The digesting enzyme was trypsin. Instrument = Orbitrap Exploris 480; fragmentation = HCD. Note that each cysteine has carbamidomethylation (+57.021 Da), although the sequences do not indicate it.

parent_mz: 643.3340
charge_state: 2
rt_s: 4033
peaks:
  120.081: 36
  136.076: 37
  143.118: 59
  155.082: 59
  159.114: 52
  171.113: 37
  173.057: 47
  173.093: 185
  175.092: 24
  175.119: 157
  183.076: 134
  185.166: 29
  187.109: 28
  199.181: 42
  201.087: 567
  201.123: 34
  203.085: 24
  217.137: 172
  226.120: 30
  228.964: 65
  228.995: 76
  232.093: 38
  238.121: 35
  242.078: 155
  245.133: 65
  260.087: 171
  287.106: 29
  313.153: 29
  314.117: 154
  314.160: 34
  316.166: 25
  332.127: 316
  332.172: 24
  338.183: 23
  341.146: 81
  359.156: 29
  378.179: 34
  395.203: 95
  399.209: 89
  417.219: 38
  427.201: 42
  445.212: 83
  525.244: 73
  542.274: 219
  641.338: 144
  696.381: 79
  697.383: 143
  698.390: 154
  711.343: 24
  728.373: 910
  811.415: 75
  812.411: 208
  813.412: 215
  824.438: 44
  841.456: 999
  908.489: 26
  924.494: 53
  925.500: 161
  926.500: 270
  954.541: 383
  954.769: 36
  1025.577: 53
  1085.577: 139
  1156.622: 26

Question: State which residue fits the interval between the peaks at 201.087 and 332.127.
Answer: The separation is 131.040, consistent with methionine (M) at residue mass 131.040.

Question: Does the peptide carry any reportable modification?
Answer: Negative.

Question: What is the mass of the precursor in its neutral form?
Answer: Subtract 1.00728 from the m/z and multiply the result by 2: 1284.653 Da.

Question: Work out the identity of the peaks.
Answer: y1 = 175.119, y2 = 338.183, y3 = 395.203, y4 = 542.274, y5 = 641.338, y6 = 728.373, y7 = 841.456, y8 = 954.541, y9 = 1085.577, y10 = 1156.622, b2 = 201.087, b3 = 332.127, b4 = 445.212, y3-NH3 = 378.179, y4-NH3 = 525.244, y6-NH3 = 711.343, y7-NH3 = 824.438, b2-H2O = 183.076, b3-H2O = 314.117, b4-H2O = 427.201, a2 = 173.093, a4 = 417.219, internal-SV-CO = 159.114, internal-AM-CO = 175.092, internal-SV = 187.109, internal-IS = 201.123, internal-AM = 203.085, internal-MI-CO = 217.137, internal-MI = 245.133, internal-AMI = 316.166, Imm-F = 120.081, Imm-Y = 136.076

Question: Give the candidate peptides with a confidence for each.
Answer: EAMIISVFGYR (prob. 99%)
Probably mixed in: DGSVIDGGFFIR/2 at m/z 641.82, with b2 = 173.057, b3 = 260.087, b4 = 359.156, y6 = 696.381, y7 = 811.415, y8 = 924.494